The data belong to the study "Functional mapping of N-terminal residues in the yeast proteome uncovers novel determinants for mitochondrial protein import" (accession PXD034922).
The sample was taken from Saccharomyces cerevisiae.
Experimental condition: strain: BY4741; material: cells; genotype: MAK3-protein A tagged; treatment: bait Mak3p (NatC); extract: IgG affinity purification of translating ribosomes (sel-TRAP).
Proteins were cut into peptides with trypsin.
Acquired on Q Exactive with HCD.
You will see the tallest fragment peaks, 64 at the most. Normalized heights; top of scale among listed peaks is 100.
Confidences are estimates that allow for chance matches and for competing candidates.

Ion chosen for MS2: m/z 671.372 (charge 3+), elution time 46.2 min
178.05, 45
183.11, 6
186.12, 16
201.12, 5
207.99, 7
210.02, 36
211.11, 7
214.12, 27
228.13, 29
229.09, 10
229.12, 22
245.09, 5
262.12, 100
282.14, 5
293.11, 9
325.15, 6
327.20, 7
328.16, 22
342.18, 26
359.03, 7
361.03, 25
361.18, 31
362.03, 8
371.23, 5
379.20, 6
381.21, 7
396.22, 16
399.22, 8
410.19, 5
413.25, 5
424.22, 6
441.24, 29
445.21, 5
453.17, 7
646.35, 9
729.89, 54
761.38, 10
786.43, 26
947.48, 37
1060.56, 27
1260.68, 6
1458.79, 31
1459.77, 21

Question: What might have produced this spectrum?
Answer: INNVIPTTVLSVDEQNKK (prob. 99%)

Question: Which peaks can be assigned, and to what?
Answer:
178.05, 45 [?]
183.11, 6 [?]
186.12, 16 [?]
201.12, 5 [?]
207.99, 7 [?]
210.02, 36 [?]
211.11, 7 [b2-17]
214.12, 27 [?]
228.13, 29 [b2]
229.09, 10 [?]
229.12, 22 [?]
245.09, 5 [?]
262.12, 100 [?]
282.14, 5 [?]
293.11, 9 [?]
325.15, 6 [b3-17]
327.20, 7 [int(NVI)]
328.16, 22 [int(NNV)]
342.18, 26 [b3]
359.03, 7 [?]
361.03, 25 [?]
361.18, 31 [?]
362.03, 8 [?]
371.23, 5 [?]
379.20, 6 [?]
381.21, 7 [?]
396.22, 16 [?]
399.22, 8 [int(PTTV)]
410.19, 5 [?]
413.25, 5 [a4]
424.22, 6 [b4-17]
441.24, 29 [b4]
445.21, 5 [?]
453.17, 7 [?]
646.35, 9 [y5]
729.89, 54 [y13(2+)]
761.38, 10 [y6]
786.43, 26 [y14(2+)]
947.48, 37 [y8]
1060.56, 27 [y9]
1260.68, 6 [y11]
1458.79, 31 [y13]
1459.77, 21 [?]

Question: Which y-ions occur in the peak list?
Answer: y5, y6, y8, y9, y11, y13 and y14.